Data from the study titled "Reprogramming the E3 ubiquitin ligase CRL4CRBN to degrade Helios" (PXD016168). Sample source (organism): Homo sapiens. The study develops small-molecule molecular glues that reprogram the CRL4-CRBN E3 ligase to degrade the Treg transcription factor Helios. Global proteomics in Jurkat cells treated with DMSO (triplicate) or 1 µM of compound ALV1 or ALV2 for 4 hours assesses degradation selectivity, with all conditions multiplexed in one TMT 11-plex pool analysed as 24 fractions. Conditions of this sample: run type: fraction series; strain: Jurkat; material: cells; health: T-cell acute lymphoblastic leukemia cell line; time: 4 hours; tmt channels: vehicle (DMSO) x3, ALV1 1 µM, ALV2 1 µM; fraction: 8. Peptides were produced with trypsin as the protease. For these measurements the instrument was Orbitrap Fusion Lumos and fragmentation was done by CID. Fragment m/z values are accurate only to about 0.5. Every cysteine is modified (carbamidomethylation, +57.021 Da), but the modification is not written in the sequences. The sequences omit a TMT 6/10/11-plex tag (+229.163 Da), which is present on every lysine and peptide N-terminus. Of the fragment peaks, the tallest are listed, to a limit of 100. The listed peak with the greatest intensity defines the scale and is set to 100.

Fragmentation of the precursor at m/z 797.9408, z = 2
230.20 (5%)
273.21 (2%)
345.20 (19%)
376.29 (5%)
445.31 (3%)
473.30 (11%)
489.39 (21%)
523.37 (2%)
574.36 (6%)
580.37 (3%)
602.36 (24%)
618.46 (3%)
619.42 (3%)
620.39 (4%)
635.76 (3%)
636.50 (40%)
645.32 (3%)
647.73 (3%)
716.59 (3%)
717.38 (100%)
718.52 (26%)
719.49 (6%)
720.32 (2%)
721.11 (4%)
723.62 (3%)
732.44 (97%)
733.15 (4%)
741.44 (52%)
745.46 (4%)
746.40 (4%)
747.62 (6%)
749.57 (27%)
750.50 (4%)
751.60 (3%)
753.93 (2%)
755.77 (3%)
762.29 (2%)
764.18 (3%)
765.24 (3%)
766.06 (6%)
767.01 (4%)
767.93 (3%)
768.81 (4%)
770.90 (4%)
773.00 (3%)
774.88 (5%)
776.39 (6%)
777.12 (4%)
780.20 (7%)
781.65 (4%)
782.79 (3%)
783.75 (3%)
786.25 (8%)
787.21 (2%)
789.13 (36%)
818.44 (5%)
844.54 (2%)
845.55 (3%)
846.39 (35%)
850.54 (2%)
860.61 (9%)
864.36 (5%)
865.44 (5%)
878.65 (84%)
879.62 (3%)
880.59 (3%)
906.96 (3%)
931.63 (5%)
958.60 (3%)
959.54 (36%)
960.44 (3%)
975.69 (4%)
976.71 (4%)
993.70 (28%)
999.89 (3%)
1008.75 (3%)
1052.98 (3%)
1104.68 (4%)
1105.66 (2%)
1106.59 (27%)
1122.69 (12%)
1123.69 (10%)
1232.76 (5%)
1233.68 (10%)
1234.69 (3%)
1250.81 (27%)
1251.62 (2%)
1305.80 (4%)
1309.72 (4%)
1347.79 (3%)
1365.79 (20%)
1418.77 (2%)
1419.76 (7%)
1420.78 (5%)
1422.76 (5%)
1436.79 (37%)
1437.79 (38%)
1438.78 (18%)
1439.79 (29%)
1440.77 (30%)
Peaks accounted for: 489.39 y2 +KL | 636.50 y3 +F | 749.57 y4 +I | 878.65 y5 +E | 993.70 y6 +D | 1122.69 y7 +E | 1250.81 y8 +Q | 345.20 b1 +D | 473.30 b2 +Q | 602.36 b3 +E | 717.38 b4 +D | 846.39 b5 +E | 959.54 b6 +I | 1106.59 b7 +F | 732.44 b8²⁺ +K | 618.46 y3-H2O | 619.42 y3-NH3 | 860.61 y5-H2O | 975.69 y6-H2O | 976.71 y6-NH3 | 1104.68 y7-H2O | 1232.76 y8-H2O | 1233.68 y8-NH3 | 445.31 a2 | 574.36 a3 | 818.44 a5 | 789.13 p-H2O²⁺ | 718.52 b4 M+1 | 750.50 y4 M+1 | 879.62 y5 M+1 | 960.44 b6 M+1 | 1123.69 y7 M+1 | 1234.69 y8-NH3 M+1 | 1251.62 y8 M+1
Proposed peptides:
  DQEDEIFKL: very strong, 99%
Calculated monoisotopic mass: 1593.8656 Da | Error: +0.9 ppm | Bonds covered: 8 of 8 | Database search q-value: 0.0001 | From protein: LysM and putative peptidoglycan-binding domain-containing protein 1 (LYSMD1, Q96S90) | Precursor neutral mass: 1593.867 Da | Order not fixed by the main ion series: none